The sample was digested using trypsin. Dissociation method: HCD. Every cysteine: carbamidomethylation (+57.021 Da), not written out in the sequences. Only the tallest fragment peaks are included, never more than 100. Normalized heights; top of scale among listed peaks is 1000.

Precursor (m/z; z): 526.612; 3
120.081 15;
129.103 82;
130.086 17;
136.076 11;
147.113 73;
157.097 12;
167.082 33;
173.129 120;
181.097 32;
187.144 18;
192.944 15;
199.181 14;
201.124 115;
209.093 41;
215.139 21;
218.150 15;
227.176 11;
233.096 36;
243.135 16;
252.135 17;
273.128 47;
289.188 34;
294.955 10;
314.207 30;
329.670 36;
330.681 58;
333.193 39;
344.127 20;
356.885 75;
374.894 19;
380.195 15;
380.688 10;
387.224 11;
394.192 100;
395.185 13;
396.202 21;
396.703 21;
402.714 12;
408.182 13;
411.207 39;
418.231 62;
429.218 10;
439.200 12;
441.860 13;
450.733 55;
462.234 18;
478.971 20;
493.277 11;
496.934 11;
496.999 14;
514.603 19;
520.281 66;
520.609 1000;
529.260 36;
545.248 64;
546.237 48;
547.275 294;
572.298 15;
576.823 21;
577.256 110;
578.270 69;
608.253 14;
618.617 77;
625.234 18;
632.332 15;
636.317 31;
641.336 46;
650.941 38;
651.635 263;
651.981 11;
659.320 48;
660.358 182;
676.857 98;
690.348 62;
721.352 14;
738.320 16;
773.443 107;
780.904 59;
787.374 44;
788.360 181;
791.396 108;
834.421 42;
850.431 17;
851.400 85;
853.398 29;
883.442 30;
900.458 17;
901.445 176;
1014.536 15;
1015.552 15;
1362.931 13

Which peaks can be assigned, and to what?
y1+ +K: 147.11
y2+ +A: 218.15
y3+ +A: 289.19
y4+ +E: 418.23
y5+ +E: 547.28
y6+ +L: 660.36
y6++: 330.68
y7+ +L: 773.44
y7++: 387.22
y10++ +HLQ(+0.98): 576.82
y11++ +E: 641.34
y12++ +A: 676.86
y1-H2O+: 129.10
y1-NH3+: 130.09
y2-NH3+: 201.12
y5-H2O+: 529.26
y11-H2O++: 632.33
b2-NH3+: 209.09
b5-H2O+: 545.25
b5-NH3+: 546.24
b5-H2O++: 273.13
b6-NH3+: 659.32
b6-H2O++: 329.67
b7-H2O+: 787.37
b7-NH3+: 788.36
b7-H2O++: 394.19
b8-H2O+: 900.46
b8-NH3+: 901.45
b8-H2O++: 450.73
b9-NH3+: 1014.54
b11-H2O++: 636.32
precursor-H2O+++: 520.61
internal LL-CO: 199.18
internal LQ(+0.98)-CO: 215.14
internal LL: 227.18
internal LQ(+0.98): 243.14
internal EHL: 380.20
internal HLQ(+0.98)L: 493.28

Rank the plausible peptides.
1) QPAEHLQ(+0.98)LLEEAAK: secure